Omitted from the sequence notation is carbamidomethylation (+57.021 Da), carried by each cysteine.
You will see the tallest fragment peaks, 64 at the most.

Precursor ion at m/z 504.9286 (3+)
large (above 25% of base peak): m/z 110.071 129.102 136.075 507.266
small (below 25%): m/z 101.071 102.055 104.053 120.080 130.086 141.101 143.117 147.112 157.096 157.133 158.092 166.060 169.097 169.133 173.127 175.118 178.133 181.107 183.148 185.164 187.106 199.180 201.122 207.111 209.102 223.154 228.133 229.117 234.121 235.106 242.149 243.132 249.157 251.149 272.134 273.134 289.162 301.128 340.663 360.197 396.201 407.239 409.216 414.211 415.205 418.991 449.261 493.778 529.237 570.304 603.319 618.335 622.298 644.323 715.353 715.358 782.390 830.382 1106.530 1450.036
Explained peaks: {"y1": 147.112, "y4": 507.266, "y5": 644.323, "y6": 715.353, "y7": 830.382, "y9": 1106.530, "y10²⁺": 622.298, "b2": 157.096, "b4": 407.239, "b5": 570.304, "y1-NH3": 130.086, "a2": 129.102, "int(AH-CO)": 181.107, "int(LD-CO)": 201.122, "int(AH)": 209.102, "int(IH-CO)": 223.154, "int(LD)": 229.117, "int(IH)": 251.149, "int(HY-CO)": 273.134, "int(HY)": 301.128, "int(IHY)": 414.211, "int(HYLD)": 529.237, "immonium M": 104.053, "immonium H": 110.071, "immonium Y": 136.075}
Sequences that fit:
* GVIHYLDAHM(ox)VNK (90%)
Modifications: oxidation on M10
Calculated monoisotopic mass: 1511.7555 Da
Error: +5.6 ppm
Backbone bonds with an ion: 9 of 12
Observed mass: 1511.764 Da
Order taken from the database: G1-V2, M10-N12

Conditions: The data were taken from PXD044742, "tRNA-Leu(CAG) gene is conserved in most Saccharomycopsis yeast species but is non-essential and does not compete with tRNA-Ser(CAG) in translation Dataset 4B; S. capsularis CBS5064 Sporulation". The specimen is from Saccharomycopsis capsularis. Experimental condition: strain: CBS 5064; material: cells; treatment: sporulation conditions; medium: YM agar; time: 24 days at 25 °C. Protease for the digest: trypsin. Data acquired on Q Exactive. Note that fragments of known charge are reported as if singly charged.